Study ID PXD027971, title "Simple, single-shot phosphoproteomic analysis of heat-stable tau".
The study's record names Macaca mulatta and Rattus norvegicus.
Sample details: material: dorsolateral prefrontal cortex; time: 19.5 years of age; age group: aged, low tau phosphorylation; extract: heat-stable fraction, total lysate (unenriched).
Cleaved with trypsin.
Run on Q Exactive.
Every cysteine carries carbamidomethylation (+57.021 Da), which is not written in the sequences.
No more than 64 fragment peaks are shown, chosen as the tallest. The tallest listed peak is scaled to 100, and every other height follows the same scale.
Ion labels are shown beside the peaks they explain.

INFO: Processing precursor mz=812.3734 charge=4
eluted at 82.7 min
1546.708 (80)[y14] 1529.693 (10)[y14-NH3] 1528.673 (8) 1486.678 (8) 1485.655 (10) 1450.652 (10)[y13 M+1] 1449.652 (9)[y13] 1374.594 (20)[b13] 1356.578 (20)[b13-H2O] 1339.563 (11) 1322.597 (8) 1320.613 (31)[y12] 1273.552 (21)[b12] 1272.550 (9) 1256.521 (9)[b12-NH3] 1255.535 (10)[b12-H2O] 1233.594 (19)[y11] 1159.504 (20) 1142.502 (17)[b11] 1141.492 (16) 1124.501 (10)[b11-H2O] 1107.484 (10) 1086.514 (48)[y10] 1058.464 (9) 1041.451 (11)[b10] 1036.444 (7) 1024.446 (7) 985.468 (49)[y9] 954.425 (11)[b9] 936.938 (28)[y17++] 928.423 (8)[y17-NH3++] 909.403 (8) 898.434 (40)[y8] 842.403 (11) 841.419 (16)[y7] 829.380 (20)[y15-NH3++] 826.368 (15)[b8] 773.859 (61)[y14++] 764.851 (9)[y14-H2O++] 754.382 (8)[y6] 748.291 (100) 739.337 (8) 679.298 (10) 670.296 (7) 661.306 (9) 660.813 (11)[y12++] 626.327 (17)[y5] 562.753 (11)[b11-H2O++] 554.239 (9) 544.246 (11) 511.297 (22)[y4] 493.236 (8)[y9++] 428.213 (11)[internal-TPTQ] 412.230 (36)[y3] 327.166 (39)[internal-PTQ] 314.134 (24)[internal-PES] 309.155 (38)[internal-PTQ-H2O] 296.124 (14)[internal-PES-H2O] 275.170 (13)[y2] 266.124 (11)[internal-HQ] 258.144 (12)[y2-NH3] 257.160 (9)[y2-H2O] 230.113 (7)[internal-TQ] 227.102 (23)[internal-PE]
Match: TNSDSALHQSTMTPTQPESFTSGSQDVHQK 99%
Modified residues: none; Explained intensity: 75%; Bonds covered: 19 of 29; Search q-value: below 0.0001; Observed mass: 3245.464 Da